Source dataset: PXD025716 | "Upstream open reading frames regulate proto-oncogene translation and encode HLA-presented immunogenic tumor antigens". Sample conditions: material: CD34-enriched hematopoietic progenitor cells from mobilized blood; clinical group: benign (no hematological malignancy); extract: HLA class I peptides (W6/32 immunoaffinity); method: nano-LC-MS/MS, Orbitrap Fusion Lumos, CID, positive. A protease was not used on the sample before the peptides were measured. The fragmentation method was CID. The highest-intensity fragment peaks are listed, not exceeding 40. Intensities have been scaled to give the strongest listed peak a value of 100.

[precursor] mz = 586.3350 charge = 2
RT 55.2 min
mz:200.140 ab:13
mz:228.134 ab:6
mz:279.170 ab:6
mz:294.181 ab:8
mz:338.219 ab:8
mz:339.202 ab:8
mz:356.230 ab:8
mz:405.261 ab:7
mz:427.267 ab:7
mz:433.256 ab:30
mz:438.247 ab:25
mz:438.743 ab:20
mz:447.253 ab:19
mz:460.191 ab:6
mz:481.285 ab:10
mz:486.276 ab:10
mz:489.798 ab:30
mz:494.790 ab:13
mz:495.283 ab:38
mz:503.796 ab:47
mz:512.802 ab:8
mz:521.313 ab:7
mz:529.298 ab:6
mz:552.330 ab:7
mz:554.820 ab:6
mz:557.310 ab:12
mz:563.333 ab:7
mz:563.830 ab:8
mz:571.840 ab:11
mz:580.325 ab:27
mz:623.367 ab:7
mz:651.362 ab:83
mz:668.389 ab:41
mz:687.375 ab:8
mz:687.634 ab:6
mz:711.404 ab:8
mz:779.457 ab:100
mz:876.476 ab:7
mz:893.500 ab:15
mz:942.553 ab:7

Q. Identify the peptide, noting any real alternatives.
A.
1. RYIFAKNLF	confident

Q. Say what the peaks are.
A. 200.140 int. AK, 228.134 int. NL, 279.170 y2, 356.230 int. KNL, 405.261 a3, 427.267 int. AKNL, 433.256 b3, 438.247 b7-H2O++, 438.743 b7-NH3++, 447.253 b7++, 494.790 b8-H2O++, 495.283 b8-NH3++, 503.796 b8++, 521.313 y4, 552.330 a4, 580.325 b4, 623.367 a5, 651.362 b5, 779.457 b6, 876.476 b7-NH3, 893.500 b7

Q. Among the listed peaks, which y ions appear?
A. y2 and y4.